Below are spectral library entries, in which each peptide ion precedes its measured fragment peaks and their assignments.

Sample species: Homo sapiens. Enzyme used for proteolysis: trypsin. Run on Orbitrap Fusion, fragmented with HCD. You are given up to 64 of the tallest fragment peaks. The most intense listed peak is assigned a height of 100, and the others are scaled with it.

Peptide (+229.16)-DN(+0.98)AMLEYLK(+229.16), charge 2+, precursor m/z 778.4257
120.0805 3
136.0756 3 imm(Y)
173.1499 4
175.1191 4
175.1561 3
176.1596 4
186.1530 3
188.1595 4
203.0856 3 internal AM
226.2707 12
230.1696 48 tag ion
243.1328 3 internal LE
247.1968 2
248.1790 6
273.2129 7
318.1124 2 internal N(+0.98)AM
330.2305 3
345.1962 24 b1
358.2261 8
362.2183 2
363.2071 28
374.1730 2 internal MLE
376.2749 28 y1
388.2378 14
406.1948 2 internal LEY
431.2337 9
445.2106 2 internal AMLE
457.2949 5
459.2224 4
460.2230 100 b2
489.3588 12 y2
531.2565 7 b3
570.3812 7
652.4199 13 y3
662.3013 8 b4
683.4674 3
747.3806 2
763.4526 2 y4-H2O
775.3881 7 b5
781.4667 9 y4
797.5070 4
872.4548 2
876.4347 3 a6
894.5511 6 y5
904.4348 12 b6
985.5543 2
1025.5767 6 y6
1039.4971 3 a7
1040.5171 2
1067.5007 8 b7
1068.4912 2
1096.6235 36 y7
1165.6621 2
1180.5725 4 b8
1197.6844 3
1198.6453 2
1211.6567 7 y8
1325.7427 2
1326.6898 3
1381.7230 2
1396.7543 2
1397.7505 10
1398.7410 11
1400.7484 11
Probability: 0.99